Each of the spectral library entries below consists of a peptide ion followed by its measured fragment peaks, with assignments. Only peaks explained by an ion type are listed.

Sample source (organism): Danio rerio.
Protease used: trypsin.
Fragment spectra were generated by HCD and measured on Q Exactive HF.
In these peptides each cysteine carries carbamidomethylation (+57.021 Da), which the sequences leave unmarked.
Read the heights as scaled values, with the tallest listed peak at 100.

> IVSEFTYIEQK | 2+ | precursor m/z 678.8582
120.0812; 33 (immonium F)
129.1026; 33 (y1-H2O)
130.0868; 30 (y1-NH3)
136.0760; 100 (immonium Y)
147.1133; 44 (y1)
185.1654; 73 (a2)
213.1600; 38 (b2)
258.1450; 33 (y2-NH3)
275.1725; 7 (y2)
300.1936; 7 (b3)
386.2064; 12 (y3-H2O)
404.2155; 7 (y3)
781.4115; 13 (y6)
928.4892; 17 (y7)
1144.5558; 57 (y9)
Estimated confidence: confident